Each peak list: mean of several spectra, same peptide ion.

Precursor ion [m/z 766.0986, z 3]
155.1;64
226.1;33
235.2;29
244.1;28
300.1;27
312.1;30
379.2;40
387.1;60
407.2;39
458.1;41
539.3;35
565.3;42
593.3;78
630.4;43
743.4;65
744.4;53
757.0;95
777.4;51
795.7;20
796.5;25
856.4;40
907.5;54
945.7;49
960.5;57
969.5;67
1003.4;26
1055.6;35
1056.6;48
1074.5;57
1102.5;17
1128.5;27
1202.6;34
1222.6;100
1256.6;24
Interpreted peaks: 630.4 = y5 | 743.4 = y6 +L | 969.5 = y8 +EP | 1222.6 = y11 +PGV | 795.7 = y15++ | 945.7 = y17++ +WI | 407.2 = b4 | 593.3 = b5 +W | 1003.4 = b9 | 1074.5 = b10 +A | 1056.6 = b10-H2O | 777.4 = b7 or b15++
Suggested sequence: GVLHWIAEPAPGVEPLKVEVR
P(correct): 90%
Close rivals: nothing close
Modified residues: none

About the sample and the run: Organism: Zea mays. Fragmentation method: HCD. Fragment masses are of low resolution, good to about 0.5 m/z.